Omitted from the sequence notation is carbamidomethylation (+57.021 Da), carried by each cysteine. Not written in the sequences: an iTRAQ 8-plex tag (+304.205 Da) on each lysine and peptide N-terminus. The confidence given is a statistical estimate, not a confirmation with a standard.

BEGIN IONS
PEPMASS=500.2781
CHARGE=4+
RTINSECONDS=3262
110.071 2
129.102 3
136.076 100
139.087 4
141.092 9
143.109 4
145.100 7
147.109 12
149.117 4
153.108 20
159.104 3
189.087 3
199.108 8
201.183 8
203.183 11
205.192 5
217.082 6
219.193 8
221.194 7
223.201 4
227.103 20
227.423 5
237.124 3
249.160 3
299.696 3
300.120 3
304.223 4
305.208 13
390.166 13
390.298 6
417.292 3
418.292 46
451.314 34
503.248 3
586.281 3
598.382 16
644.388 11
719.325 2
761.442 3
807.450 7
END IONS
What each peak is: 136.076 (immonium Y), 199.108 (internal-PE-CO), 227.103 (internal-PE), 299.696 (y2++), 305.208 (tag ion), 390.298 (a1), 418.292 (b1), 451.314 (y1), 503.248 (internal-PEYL), 598.382 (y2), 644.388 (b3), 761.442 (y3), 807.450 (b4)
Best candidate: IPEYLTDTYFK
Confidence: 99%
Elemental formula: C81[13C]14H144N18[15N]2O26
Calculated mass: 1997.0971 Da
Precursor mass error: -6.9 ppm
Bonds covered: 6 of 10
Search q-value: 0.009
Measured neutral mass: 1997.083 Da
Residues the ladder does not order: P2-E3, L5-T8

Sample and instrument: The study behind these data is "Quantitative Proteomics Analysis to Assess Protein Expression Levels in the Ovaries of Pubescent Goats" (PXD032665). Sample species: Capra hircus. Experimental condition: strain: Anhui white goat; material: ovary; itraq mix: prepubertal and pubertal ovaries. enzyme=trypsin. Mass spectrometer: Q Exactive HF.